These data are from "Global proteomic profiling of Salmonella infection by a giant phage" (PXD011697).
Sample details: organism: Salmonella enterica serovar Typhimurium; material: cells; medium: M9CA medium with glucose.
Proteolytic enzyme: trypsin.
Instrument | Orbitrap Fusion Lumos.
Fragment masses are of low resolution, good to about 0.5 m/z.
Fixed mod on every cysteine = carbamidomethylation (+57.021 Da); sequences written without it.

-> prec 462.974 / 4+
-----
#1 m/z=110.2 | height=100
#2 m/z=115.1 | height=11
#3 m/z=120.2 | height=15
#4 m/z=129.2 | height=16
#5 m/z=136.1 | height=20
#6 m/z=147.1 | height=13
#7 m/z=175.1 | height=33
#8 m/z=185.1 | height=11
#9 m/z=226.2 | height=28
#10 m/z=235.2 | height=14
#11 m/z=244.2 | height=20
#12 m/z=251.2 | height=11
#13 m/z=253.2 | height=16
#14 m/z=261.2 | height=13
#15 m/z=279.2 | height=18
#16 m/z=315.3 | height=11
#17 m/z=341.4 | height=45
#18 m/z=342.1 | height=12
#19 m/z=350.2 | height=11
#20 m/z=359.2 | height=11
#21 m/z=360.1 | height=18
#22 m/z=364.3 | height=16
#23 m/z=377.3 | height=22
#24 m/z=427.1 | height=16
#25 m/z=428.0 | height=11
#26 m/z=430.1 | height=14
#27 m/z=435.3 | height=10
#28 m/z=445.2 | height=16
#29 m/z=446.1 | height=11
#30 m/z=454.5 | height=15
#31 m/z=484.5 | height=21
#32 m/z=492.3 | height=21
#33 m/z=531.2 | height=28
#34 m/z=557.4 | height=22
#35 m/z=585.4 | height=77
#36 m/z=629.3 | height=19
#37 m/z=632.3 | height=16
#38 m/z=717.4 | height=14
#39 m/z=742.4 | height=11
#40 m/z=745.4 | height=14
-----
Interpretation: RVCDTIHPQIHDSDR
Confidence in the match: secure
Close rivals: -
Mods: only the fixed ones | Monoisotopic mass: 1847.8697 Da | Backbone bonds with an ion: 9 of 14 | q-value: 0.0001 | Precursor neutral mass: 1847.867 Da
Peaks accounted for: y1 at 175.1 | y3 at 377.3 | y4 at 492.3 | y5 at 629.3 | y5++ at 315.3 | y6 at 742.4 | y8++ at 484.5 | b4 at 531.2 | b5 at 632.3 | b6 at 745.4 | y3-H2O at 359.2 | y3-NH3 at 360.1 | y12++ or a6 at 717.4 | imm(H) at 110.2